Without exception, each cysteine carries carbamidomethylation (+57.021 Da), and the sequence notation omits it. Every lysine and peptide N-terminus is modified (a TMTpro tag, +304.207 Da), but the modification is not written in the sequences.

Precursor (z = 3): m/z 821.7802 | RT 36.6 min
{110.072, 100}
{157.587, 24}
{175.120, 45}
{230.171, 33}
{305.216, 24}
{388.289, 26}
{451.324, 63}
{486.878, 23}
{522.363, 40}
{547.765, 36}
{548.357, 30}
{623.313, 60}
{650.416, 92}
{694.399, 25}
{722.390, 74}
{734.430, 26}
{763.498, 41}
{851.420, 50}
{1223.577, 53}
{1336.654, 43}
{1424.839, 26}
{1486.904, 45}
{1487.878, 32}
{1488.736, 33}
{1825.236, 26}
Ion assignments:
110.072 → imm H
305.216 → whole tag
451.324 → y1
522.363 → y2
623.313 → b3
650.416 → y4
694.399 → a4
722.390 → b4
763.498 → y5
851.420 → b5
1223.577 → b8
1336.654 → b9
Rank 1: SCAVENEELVQHLGAAK
P(correct): 99%
Modified residues: only the fixed ones | Chemical formula: C93[13C]14H177N25[15N]4O34S | Monoisotopic mass: 2462.3085 Da | Matched intensity: 62% | Cleavages seen: 9 of 16 | Measured neutral mass: 2462.319 Da | Order not fixed by the main ion series: S1-A3, N6-E8, V10-H12, G14-A15

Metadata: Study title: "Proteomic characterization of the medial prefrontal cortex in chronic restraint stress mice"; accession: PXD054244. This one is from Mus musculus. The sample: material: medial prefrontal cortex. Cleaved with trypsin. Spectrometer: Orbitrap Fusion Lumos.